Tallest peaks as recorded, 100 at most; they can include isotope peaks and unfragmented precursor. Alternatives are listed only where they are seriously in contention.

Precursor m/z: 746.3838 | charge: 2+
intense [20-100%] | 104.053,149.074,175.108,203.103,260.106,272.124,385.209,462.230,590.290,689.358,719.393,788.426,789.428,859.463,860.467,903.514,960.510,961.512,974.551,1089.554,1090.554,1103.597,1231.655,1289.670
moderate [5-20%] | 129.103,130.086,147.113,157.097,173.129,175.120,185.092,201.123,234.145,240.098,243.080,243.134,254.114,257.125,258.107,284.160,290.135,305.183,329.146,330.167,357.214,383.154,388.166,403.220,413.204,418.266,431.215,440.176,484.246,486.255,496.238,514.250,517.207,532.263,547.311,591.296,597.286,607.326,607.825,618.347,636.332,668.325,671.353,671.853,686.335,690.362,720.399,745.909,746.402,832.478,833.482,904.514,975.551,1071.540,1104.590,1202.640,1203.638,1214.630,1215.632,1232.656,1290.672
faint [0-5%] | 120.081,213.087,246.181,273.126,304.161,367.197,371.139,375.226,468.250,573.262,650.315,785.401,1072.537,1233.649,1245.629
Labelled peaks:
173.129  internal-SL-CO
175.108  a(2)
175.120  y(1)
185.092  b(2)-H2O
201.123  internal-SL
203.103  b(2)
243.134  internal-LE
272.124  b(3)-H2O
273.126  b(3)-H2O M+1
290.135  b(3)
304.161  y(2)
330.167  internal-SLE
375.226  a(4)
385.209  b(4)-H2O
403.220  b(4)
431.215  internal-TSLE
462.230  y(4)
514.250  b(5)-H2O
532.263  b(5)
573.262  y(5)-NH3
590.290  y(5)
591.296  y(5) M+1
636.332  y(12)-H2O 2+
671.353  y(6)-H2O
686.335  b(7)-H2O
689.358  y(6)
690.362  y(6) M+1
785.401  b(8)-H2O
788.426  y(7)
789.428  y(7) M+1
859.463  y(8)
860.467  y(8) M+1
960.510  y(9)
961.512  y(9) M+1
1071.540  y(10)-H2O
1072.537  y(10)-H2O M+1
1089.554  y(10)
1090.554  y(10) M+1
1202.640  y(11)
1203.638  y(11) M+1
1289.670  y(12)
1290.672  y(12) M+1
Proposed peptides: {"TTSLETAVVQSAER": "99%"}
Mods: none
Chemical formula: C61H106N18O25
Calculated monoisotopic mass: 1490.7577 Da
Precursor mass error: -3.1 ppm
Share of listed intensity explained: 60%
Bonds covered: 11 of 13
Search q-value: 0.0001
Likely also present: MQQEAALTAELASK (2+), giving y(1) 147.113, y(2) 234.145, b(2) 260.106, y(3) 305.183, b(3) 388.166, y(4) 418.266, b(4) 517.207, y(5) 547.311, y(6) 618.347, y(7) 719.393, y(8) 832.478, y(9) 903.514, y(10) 974.551, y(11) 1103.597, y(12) 1231.655

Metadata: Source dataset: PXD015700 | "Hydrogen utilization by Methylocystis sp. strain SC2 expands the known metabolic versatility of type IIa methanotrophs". Taxon: Methylocystis hydrogenophila. Digestion protease: trypsin. Measured on Q Exactive.